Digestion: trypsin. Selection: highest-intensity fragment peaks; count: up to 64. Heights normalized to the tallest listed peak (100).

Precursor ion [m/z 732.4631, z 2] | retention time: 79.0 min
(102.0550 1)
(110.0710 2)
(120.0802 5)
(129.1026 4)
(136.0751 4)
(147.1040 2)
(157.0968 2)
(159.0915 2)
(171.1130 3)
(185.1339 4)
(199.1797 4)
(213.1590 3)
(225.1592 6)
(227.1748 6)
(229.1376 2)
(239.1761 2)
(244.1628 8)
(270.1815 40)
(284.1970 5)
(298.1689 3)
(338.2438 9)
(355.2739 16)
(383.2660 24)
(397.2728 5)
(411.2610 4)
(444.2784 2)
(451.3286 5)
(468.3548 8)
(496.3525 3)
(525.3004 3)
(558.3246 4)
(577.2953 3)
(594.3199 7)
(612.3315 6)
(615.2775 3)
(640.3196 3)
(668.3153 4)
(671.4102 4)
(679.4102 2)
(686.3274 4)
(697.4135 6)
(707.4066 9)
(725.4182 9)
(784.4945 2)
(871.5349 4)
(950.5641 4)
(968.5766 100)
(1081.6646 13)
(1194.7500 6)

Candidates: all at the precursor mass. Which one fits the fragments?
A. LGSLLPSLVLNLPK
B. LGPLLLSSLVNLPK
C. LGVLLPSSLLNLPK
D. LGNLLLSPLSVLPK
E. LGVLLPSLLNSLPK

Result: E, LGVLLPSLLNSLPK. b and y ions matched: 2 for A, 2 for B, 10 for C, 2 for D and 13 for E.

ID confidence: 0.99
Assigned peaks: 129.1026 -> y1-H2O, 157.0968 -> int GV, 171.1130 -> b2, 199.1797 -> int LL-CO, 213.1590 -> int VL, 227.1748 -> int LL, 244.1628 -> y2, 270.1815 -> b3, 355.2739 -> a4, 383.2660 -> b4, 411.2610 -> int LLPS, 444.2784 -> y4, 468.3548 -> a5, 496.3525 -> b5, 525.3004 -> int PSLLN, 558.3246 -> y5, 671.4102 -> y6, 784.4945 -> y7, 871.5349 -> y8, 950.5641 -> y9-H2O, 968.5766 -> y9, 1081.6646 -> y10, 1194.7500 -> y11